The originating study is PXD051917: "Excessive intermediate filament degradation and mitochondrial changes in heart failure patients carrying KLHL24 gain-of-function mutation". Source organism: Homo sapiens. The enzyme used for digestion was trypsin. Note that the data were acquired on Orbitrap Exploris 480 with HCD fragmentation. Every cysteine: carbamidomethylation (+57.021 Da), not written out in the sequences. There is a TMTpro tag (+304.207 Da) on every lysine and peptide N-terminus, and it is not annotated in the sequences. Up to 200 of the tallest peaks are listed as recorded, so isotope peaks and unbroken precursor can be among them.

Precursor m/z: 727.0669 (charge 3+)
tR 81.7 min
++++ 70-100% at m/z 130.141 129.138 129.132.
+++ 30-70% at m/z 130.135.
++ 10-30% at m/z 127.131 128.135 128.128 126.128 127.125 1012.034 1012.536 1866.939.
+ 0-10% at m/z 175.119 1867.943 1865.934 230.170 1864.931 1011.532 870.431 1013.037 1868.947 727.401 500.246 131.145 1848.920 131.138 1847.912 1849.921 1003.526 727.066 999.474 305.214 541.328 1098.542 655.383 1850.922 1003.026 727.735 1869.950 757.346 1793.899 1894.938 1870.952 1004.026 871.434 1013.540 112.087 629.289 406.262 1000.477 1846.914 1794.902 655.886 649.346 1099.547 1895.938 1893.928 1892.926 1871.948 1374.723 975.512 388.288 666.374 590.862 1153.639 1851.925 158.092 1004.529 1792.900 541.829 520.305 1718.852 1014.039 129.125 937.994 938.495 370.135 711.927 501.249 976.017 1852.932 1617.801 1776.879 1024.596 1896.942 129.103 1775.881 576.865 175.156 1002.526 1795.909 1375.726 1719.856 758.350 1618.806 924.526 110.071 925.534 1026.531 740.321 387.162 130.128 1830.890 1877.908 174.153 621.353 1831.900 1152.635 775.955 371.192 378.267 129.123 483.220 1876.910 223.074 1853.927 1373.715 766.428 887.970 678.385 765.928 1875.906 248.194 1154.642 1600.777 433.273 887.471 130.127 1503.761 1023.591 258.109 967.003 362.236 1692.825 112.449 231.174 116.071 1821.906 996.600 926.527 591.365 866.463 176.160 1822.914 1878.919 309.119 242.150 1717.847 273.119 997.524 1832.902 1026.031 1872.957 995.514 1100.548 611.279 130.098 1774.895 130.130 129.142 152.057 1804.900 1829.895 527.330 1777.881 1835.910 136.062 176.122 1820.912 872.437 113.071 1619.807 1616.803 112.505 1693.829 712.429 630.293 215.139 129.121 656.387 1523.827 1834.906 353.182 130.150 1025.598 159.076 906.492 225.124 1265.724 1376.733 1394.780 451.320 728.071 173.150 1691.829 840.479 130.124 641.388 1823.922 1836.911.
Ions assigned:
y1: 175.119
y3: 387.162
y4: 500.246
y5: 629.289
y6: 757.346
y7: 870.431
y8: 999.474
y9: 1098.542
y10²⁺: 765.928
y12²⁺: 887.471
b1: 406.262
b2: 520.305
b3: 649.346
b4²⁺: 541.328
b5²⁺: 590.862
b6²⁺: 655.383
b7²⁺: 711.927
b8²⁺: 775.955
b9²⁺: 840.479
y1-NH3: 158.092
y2-NH3: 273.119
y3-NH3: 370.135
y4-NH3: 483.220
y5-H2O: 611.279
y6-NH3: 740.321
a1: 378.267
a3: 621.353
precursor³⁺: 727.066
int ELQ-H2O: 353.182
int ELQ: 371.192
imm. R-NH3: 112.087
cleaved tag: 305.214
tag reporter: 126.128
tag reporter: 127.125
tag reporter: 127.131
tag reporter: 128.128
tag reporter: 128.135
tag reporter: 129.125
tag reporter: 129.132
tag reporter: 129.138
tag reporter: 129.142
tag reporter: 130.128
tag reporter: 130.130
tag reporter: 130.135
tag reporter: 130.141
tag reporter: 131.138
tag reporter: 131.145
y1 13C: 176.122
y4 13C: 501.249
b4²⁺ 13C: 541.829
b5²⁺ 13C: 591.365
y5 13C: 630.293
b6²⁺ 13C: 655.886
b6²⁺ 13C2: 656.387
b7²⁺ 13C: 712.429
precursor³⁺ 13C: 727.401
precursor³⁺ 13C2: 727.735
precursor³⁺ 13C3: 728.071
y6 13C: 758.350
y10²⁺ 13C: 766.428
y7 13C: 871.434
y7 13C2: 872.437
y12²⁺ 13C: 887.970
y8 13C: 1000.477
y9 13C: 1099.547
y9 13C2: 1100.548
Best match: TNEKVELQELN(-17.03)DR
Estimated confidence: moderate